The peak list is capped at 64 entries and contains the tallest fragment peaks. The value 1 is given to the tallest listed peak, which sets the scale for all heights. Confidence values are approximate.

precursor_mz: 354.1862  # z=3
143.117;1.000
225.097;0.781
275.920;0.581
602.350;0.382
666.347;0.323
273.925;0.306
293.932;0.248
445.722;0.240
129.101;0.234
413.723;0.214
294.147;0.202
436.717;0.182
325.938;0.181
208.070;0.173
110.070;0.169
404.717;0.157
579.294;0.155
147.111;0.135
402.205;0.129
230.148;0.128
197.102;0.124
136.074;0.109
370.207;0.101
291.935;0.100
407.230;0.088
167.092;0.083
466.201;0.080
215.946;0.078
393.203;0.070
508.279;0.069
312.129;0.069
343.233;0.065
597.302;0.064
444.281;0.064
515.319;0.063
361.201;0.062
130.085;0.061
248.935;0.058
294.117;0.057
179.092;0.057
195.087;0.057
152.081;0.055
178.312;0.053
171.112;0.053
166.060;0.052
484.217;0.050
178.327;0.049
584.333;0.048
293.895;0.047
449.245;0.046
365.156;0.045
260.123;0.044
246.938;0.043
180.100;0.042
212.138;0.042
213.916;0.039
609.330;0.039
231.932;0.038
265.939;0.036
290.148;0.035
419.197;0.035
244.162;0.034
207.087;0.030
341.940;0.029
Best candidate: GLSHSATLM[Oxidation]K, very strong, 99%
Mods: oxidation on M9
Cleavages seen: 7 of 9
Precursor neutral mass: 1059.537 Da
Matched peaks: {"imm H": 110.070, "y1-H2O": 129.101, "y1-NH3": 130.085, "a2": 143.117, "y1": 147.111, "b2": 171.112, "a3": 230.148, "int. SAT": 260.123, "int. SHS-H2O": 294.117, "y2": 294.147, "int. SHS": 312.129, "y3-CH4SO": 343.233, "y7-CH4SO++": 370.207, "y7-H2O++": 393.203, "y7++": 402.205, "y3": 407.230, "y8-CH4SO++": 413.723, "y8-H2O++": 436.717, "y4-CH4SO": 444.281, "y8++": 445.722, "y4": 508.279, "y5-CH4SO": 515.319, "y6-CH4SO": 602.350, "y6": 666.347}

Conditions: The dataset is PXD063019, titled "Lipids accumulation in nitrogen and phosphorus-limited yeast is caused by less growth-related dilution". Species in the dataset: Yarrowia lipolytica and Rhodotorula toruloides. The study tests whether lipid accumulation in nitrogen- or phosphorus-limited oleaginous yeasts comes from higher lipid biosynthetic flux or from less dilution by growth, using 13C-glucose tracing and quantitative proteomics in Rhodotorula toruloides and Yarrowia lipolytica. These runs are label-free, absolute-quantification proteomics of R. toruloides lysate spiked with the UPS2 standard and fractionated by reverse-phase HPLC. Sample details: strain: IFO0880; material: cells; method: label-free data-dependent acquisition, Orbitrap Fusion Lumos. The protein sample was treated with trypsin for digestion. Fragmentation was carried out by HCD.